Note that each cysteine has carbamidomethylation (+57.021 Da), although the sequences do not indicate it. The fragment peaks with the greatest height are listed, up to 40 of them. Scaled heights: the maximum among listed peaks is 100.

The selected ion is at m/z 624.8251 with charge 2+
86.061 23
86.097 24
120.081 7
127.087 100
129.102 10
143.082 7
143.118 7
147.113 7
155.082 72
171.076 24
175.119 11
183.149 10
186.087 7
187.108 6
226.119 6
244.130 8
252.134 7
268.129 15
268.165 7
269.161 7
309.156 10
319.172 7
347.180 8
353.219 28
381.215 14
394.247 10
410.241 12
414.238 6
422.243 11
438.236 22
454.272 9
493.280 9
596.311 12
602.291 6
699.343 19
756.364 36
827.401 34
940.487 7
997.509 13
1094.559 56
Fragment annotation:
175.119 → y1+
319.172 → y3+
602.291 → y6+
699.343 → y7+
756.364 → y8+
827.401 → y9+
940.487 → y10+
997.509 → y11+
1094.559 → y12+
596.311 → y13++
155.082 → b2+
252.134 → b3+
309.156 → b4+
422.243 → b5+
493.280 → b6+
127.087 → a2+
394.247 → a5+
226.119 → internal AGP
268.165 → internal PGI
86.097 → imm(L/I)
Interpretation: GPPGIAGPPGESGR
Assignment confidence: 0.45
Lower-ranked matches: GPPGLAGPPGESGR (prob. 0.45)
These differ only by I and L, which have the same mass.
Precursor neutral mass: 1247.636 Da

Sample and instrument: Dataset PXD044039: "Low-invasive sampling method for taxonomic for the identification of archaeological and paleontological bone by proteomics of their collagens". Conditions of this sample: material: bone. For digestion, trypsin was used. The mass spectrometer was Q Exactive Plus.